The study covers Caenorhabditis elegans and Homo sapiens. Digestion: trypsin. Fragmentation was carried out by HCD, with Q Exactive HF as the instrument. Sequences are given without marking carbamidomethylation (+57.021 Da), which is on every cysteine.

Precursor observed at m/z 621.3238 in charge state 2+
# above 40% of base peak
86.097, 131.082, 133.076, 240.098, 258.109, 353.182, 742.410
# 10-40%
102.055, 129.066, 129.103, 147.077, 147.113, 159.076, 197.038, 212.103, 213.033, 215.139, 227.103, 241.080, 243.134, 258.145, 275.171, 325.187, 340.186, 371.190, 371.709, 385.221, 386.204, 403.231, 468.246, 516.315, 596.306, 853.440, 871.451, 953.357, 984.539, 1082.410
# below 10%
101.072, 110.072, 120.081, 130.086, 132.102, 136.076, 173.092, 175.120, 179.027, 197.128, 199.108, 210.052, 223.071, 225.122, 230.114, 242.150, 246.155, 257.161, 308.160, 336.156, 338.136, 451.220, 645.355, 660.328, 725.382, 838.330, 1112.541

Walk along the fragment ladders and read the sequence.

The neutral mass of the precursor (m/z 621.3238, 2+) is 1240.633 Da.

Series: y; read from: C-terminus; start: water plus a proton (19.018):
y1 147.113: +128.095 = K
y2 275.171: +128.058 = Q
y3 403.231: +128.060 = Q
y4 516.315: +113.084 = L/I
y5 645.355: +129.040 = E
y6 742.410: +97.055 = P
y7 871.451: +129.041 = E
y8 984.539: +113.088 = L/I
Between the last y ion and the whole peptide (MH+): 257.10 = a gap consistent with A + W, or C(+57.02) + P, or E + Q

b series (read from the N-terminus; start 1.007, a proton):
b2 258.109: +257.102 = a gap consistent with A + W, or C(+57.02) + P, or E + Q
b3 371.190: +113.081 = L/I

So far the sequence reads <gap 257.102>LEPELQQK, with masses in place of the unread parts. Mass does not tell L from I, so L stands for either.

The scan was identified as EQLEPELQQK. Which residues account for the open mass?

Gap 257.102 -> EQ (257.101)
The peptide's calculated mass is 1240.630 Da.

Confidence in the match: 99%
Marked peaks: immonium L/I 86.097 | immonium Q 101.072 | a1 102.055 | y1-18 129.103 | y1-17 130.086 | y1 147.113 | int. EP-28 199.108 | int. LE-28 215.139 | int. LE-18 225.122 | int. EP 227.103 | a2 230.114 | b2-18 240.098 | b2-17 241.080 | int. QL 242.150 | int. LE 243.134 | y2-18 257.161 | b2 258.109 | y2-17 258.145 | y2 275.171 | int. LEP 340.186 | b3-18 353.182 | b3 371.190 | y6^2 371.709 | y3-18 385.221 | y3-17 386.204 | y3 403.231 | int. QLEP 468.246 | y4 516.315 | int. PELQQ 596.306 | y5 645.355 | y6-17 725.382 | y6 742.410 | y7-18 853.440 | y7 871.451 | y8 984.539